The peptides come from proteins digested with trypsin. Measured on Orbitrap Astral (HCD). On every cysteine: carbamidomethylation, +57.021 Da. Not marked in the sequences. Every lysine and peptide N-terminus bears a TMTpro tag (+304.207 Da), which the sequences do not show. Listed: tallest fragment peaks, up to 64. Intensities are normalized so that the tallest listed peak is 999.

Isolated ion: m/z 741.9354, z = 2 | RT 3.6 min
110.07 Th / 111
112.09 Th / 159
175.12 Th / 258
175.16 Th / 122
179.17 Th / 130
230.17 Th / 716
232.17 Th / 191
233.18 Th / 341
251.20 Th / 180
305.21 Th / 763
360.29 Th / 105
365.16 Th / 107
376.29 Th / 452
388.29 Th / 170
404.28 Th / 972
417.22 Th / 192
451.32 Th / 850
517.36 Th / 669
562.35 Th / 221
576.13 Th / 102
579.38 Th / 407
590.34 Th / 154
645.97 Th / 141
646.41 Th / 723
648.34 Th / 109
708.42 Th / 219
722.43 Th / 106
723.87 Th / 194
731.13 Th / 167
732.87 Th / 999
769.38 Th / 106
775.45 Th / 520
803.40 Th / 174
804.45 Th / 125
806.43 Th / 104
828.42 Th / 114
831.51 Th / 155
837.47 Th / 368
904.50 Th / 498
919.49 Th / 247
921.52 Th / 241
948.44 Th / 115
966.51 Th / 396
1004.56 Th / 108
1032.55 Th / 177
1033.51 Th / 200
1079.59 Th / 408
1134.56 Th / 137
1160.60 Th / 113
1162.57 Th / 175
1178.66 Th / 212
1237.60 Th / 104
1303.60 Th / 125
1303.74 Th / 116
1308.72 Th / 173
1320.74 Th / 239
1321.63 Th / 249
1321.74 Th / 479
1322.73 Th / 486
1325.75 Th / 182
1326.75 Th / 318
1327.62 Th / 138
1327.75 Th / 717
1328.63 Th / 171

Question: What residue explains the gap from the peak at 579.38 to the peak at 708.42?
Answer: The spacing comes out at 129.04. That corresponds to glutamate (E), residue mass 129.04.

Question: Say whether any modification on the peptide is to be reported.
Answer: None.

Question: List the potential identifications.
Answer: VLEEEQK
Probability correct: 99%

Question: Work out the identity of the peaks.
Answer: 451.32 = y1; 579.38 = y2; 708.42 = y3; 837.47 = y4; 966.51 = y5; 1079.59 = y6; 404.28 = b1; 517.36 = b2; 646.41 = b3; 775.45 = b4; 904.50 = b5; 1032.55 = b6; 562.35 = y2-NH3; 376.29 = a1; 1004.56 = a6; 305.21 = whole tag